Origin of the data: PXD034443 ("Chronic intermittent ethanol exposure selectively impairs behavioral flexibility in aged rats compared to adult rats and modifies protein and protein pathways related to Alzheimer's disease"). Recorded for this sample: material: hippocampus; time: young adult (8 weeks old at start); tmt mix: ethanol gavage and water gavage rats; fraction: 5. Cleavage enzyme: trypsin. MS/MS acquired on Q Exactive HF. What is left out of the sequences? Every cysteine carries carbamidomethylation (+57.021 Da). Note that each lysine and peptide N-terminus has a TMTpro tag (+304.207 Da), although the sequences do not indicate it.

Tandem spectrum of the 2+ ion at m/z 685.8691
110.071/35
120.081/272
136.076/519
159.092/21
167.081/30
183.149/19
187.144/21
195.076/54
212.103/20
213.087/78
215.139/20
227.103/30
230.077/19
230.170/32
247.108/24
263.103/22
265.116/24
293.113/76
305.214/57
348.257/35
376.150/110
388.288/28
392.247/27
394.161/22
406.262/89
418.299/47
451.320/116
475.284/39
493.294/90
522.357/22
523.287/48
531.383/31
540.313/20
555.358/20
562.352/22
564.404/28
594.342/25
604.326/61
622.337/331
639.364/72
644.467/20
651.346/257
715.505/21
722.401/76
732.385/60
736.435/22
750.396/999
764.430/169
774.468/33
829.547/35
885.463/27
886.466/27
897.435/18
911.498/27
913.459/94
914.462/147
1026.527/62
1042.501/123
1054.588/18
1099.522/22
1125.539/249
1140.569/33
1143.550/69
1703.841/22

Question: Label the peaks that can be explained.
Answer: Imm-F (120.081) | tag ion (305.214) | b1 (392.247) | b2 (523.287) | b3 (651.346) | a4 (736.435) | b4 (764.430) | b5 (911.498) | b6 (1026.527) | b7 (1140.569)

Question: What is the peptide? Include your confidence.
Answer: SMQLFDNVI
Chance of being right: 0.99

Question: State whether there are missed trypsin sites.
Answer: Count: 0.

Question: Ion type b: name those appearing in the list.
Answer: b1, b2, b3, b4, b5, b6 and b7.